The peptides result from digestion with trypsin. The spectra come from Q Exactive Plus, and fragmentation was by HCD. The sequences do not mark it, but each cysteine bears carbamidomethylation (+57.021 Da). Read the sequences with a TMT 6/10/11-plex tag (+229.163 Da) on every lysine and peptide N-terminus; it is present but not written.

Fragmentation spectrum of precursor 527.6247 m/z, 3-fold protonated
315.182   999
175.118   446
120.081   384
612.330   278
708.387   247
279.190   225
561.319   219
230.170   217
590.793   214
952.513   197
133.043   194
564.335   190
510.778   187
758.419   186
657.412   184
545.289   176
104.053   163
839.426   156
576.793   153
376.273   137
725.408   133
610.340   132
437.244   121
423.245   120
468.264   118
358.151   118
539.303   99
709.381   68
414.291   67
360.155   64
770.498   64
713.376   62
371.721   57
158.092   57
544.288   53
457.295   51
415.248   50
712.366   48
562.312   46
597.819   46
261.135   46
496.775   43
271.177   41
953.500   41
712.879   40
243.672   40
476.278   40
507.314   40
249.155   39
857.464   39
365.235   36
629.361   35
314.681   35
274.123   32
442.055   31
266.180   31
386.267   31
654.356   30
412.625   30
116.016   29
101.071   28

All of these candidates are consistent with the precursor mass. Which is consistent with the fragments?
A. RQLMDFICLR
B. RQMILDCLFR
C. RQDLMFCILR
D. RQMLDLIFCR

Best fit: C

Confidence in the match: 0.99
Peak identities: immonium Q = 101.071; immonium M = 104.053; immonium F = 120.081; immonium C(cam) = 133.043; y1-NH3 = 158.092; y1 = 175.118; cleaved tag = 230.170; b2-NH3++ = 249.155; y2-NH3 = 271.177; CI internal = 274.123; b3++ = 315.182; b4++ = 371.721; b1 = 386.267; b5++ = 437.244; b6++ = 510.778; y4-NH3 = 544.288; y4 = 561.319; b7++ = 590.793; b3-NH3 = 612.330; b3 = 629.361; y5 = 708.387; b4-NH3 = 725.408; y6 = 839.426; y7 = 952.513